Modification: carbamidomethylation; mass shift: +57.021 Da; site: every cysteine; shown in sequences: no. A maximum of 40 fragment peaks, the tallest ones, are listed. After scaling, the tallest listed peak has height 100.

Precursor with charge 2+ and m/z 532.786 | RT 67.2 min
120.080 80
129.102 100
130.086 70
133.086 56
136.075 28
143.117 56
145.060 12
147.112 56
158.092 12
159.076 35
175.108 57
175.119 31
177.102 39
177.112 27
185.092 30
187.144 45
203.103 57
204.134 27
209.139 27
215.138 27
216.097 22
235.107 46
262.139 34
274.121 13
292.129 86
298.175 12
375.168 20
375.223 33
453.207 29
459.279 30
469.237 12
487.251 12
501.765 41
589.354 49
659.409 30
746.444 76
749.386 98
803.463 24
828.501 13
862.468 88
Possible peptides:
1. TTLCTIIDK: 99%
Modifications: only the fixed ones; Elemental formula: C45H81N11O16S; Monoisotopic mass: 1063.5583 Da; Bonds covered: 6 of 8; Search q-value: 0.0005; Observed mass: 1063.557 Da
Fragment annotation:
  129.102 y1-H2O
  130.086 y1-NH3
  147.112 y1
  175.108 a2
  185.092 b2-H2O
  203.103 b2
  262.139 y2
  298.175 b3-H2O
  375.168 int TLC
  375.223 y3
  589.354 y5
  749.386 y6
  862.468 y7

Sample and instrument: Source organism: Triticum aestivum. Recorded for this sample: material: leaf. Digested with trypsin. Instrument | Orbitrap Fusion.